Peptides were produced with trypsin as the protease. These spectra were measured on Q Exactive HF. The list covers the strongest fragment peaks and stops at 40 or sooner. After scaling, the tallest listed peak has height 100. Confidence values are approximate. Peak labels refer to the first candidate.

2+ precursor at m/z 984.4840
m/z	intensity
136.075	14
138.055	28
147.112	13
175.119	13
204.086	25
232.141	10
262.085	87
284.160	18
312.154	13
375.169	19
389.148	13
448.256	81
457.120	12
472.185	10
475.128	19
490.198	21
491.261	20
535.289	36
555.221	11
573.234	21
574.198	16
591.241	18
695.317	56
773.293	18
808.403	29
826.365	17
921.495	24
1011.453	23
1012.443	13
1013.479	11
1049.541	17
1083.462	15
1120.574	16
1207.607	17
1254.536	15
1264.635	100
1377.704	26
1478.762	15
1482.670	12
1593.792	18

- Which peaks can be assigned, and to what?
  y1 at 147.112; y4 at 448.256; y5 at 535.289; y6 at 695.317; y7 at 808.403; y8 at 921.495; y9 at 1049.541; y10 at 1120.574; y11 at 1207.607; y12 at 1264.635; y13 at 1377.704; y14 at 1478.762; y15 at 1593.792; b2 at 262.085; b3 at 375.169; b4 at 490.198; b5 at 591.241; b4-H2O at 472.185; b5-H2O at 573.234; C(+57.02)ID internal at 389.148

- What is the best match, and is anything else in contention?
  TC(+57.02)IDTIGSAQLIC(+57.02)SPGFK
Estimated confidence: very high

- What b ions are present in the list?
  b2, b3, b4 and b5.

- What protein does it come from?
  Uncharacterized protein (DPMN_091589, A0A9D4R041), residues 226 to 243.